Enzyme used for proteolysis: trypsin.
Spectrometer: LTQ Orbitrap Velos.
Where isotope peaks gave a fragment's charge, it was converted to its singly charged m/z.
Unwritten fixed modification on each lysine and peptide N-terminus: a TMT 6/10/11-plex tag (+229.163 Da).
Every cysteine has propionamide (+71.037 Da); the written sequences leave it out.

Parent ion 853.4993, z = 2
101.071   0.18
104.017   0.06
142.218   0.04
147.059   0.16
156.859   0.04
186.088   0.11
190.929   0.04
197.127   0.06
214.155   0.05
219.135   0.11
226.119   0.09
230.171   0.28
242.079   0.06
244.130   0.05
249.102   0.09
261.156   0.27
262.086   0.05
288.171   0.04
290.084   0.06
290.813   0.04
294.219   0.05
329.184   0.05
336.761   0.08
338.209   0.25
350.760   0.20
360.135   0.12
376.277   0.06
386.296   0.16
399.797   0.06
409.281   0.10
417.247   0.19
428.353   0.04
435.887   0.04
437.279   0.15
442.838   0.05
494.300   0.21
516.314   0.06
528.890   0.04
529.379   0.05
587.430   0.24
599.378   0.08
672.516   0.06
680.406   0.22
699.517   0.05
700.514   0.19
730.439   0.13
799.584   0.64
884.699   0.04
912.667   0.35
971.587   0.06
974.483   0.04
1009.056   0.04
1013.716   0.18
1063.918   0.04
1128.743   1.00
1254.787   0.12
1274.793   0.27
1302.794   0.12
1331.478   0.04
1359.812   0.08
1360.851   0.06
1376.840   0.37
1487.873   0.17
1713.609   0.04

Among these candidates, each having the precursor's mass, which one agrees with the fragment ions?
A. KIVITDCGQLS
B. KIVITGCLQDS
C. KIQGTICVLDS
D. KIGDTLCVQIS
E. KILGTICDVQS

Chosen: A (KIVITDCGQLS). b and y ions matched: 11 for A, 5 for B, 2 for C, 6 for D and 2 for E.

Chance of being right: 0.99
Ion assignments:
b6	1128.74
b3	799.58
b4	912.67
whole tag	230.17
a7	1274.79
b1	587.43
b8(2+)	680.41
b2	700.51
b5	1013.72
immonium Q	101.07
b9	1487.87
b7	1302.79
int(CGQ)	360.14
int(GQ)	186.09
y2	219.14
b8	1359.81
a2	672.52
int(DC)	290.08
y3-H2O	329.18
int(DC-CO)	262.09